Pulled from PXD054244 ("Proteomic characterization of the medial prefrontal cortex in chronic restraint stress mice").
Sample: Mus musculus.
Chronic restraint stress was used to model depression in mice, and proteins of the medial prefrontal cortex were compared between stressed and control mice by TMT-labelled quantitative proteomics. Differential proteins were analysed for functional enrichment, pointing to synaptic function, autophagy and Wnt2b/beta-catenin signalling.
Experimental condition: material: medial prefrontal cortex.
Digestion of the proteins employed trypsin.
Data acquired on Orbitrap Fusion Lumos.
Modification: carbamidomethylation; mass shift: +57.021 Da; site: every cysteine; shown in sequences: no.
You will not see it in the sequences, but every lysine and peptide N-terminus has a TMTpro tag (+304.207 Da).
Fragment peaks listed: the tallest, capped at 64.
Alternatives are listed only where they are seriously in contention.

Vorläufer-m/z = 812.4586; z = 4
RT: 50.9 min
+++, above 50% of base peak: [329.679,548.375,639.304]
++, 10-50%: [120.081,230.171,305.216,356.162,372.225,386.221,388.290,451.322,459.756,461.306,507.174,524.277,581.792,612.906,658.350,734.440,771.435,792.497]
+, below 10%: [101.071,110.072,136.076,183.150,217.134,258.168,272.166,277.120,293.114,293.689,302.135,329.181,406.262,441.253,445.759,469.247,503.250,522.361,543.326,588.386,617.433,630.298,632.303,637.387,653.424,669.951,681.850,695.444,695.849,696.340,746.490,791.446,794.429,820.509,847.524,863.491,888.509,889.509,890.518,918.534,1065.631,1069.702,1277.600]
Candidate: THDIFEDDIFATEAIKPFPK, secure
PTMs: only the fixed ones
Explained intensity: 65%
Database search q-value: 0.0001
Protein: WASH complex subunit 2 (Washc2, Q6PGL7)
Residues: 1224-1243
Taxon: Mus musculus
Residues the ladder does not order: F10-I15
Fragment annotation: H immonium at 110.072, F immonium at 120.081, b2^2 at 272.166, int FE at 277.120, int ATE at 302.135, tag ion at 305.216, b3^2 at 329.679, b4^2 at 386.221, b1 at 406.262, y1 at 451.322, b5^2 at 459.756, int FEDD at 507.174, b6^2 at 524.277, b2 at 543.326, y2 at 548.375, b7^2 at 581.792, y5^2 at 612.906, int AIK at 617.433, b8-H2O^2 at 630.298, b8^2 at 639.304, b3 at 658.350, y3 at 695.444, b9^2 at 695.849, b4 at 771.435, y4 at 792.497, b8 at 1277.600